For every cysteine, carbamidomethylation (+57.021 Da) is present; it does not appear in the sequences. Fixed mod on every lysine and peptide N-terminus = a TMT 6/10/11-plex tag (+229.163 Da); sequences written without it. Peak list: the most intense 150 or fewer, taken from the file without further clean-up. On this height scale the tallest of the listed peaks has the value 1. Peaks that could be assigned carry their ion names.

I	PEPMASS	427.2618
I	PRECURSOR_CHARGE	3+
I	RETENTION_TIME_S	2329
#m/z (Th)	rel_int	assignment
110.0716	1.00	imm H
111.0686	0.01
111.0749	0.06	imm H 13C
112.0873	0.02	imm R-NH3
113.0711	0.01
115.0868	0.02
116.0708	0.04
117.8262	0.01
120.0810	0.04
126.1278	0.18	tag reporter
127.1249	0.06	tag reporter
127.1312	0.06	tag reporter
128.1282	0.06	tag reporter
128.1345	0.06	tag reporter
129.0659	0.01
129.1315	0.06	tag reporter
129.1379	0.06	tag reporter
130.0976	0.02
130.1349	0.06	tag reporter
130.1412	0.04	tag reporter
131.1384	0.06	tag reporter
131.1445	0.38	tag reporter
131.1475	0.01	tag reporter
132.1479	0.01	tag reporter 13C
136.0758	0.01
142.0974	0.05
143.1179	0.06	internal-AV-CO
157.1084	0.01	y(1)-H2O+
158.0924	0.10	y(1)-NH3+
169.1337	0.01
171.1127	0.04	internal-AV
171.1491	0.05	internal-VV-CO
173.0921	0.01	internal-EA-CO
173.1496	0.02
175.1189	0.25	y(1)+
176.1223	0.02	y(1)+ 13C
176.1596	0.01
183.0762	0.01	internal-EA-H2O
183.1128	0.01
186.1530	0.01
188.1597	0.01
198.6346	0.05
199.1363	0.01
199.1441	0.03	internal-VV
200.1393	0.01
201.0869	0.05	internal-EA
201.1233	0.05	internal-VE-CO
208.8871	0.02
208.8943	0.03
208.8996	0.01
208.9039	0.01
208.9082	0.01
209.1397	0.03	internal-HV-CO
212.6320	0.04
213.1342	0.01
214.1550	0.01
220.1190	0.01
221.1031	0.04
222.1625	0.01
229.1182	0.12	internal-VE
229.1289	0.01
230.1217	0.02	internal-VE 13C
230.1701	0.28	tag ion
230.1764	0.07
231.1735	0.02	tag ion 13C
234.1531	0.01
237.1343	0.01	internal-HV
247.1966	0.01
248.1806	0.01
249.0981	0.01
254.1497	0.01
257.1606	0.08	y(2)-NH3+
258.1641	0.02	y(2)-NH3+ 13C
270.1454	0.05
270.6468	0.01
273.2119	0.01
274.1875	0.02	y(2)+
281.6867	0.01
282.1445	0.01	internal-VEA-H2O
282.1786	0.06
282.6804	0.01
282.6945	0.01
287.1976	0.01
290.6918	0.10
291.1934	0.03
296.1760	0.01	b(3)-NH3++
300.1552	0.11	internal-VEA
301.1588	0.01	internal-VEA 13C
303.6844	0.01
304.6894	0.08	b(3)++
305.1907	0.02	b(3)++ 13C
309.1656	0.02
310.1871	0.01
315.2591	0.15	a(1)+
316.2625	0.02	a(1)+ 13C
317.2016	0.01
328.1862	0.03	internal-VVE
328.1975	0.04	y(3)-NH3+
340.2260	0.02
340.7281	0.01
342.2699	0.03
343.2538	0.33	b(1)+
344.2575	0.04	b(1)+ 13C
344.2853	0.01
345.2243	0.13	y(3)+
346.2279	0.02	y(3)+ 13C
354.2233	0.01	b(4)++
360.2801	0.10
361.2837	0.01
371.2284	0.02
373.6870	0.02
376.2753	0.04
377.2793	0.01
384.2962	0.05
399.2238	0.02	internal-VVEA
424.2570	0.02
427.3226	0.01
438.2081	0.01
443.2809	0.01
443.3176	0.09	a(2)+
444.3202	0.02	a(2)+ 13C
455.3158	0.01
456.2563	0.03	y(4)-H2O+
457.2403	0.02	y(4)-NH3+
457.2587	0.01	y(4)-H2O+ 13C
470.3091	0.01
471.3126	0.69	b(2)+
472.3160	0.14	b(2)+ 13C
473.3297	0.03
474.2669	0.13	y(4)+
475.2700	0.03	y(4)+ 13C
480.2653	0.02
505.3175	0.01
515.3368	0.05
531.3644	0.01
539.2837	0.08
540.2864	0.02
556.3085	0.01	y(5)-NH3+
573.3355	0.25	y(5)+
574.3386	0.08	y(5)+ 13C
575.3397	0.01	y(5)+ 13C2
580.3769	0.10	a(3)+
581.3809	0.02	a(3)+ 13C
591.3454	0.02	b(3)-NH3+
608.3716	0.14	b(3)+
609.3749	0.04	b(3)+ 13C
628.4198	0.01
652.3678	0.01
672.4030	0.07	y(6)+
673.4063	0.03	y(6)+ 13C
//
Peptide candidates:
#1 IQHVVEAVR - almost certain, 99%
Modifications: only the fixed ones
Chemical formula: C54[13C]4H99N16[15N]O15
Calculated mass: 1278.7611 Da
Mass error: +1.9 ppm
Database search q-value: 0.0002
Stretches of unproven order: none

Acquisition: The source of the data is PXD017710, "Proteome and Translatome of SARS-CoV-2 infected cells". The sample derives from Homo sapiens. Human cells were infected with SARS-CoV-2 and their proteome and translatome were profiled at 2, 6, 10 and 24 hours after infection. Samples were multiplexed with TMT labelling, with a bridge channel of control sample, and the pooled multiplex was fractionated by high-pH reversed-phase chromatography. Sample conditions: run type: fraction series; material: cells; fraction: 5. Protein digestion was performed with trypsin. Recorded with HCD fragmentation (instrument: Q Exactive HF).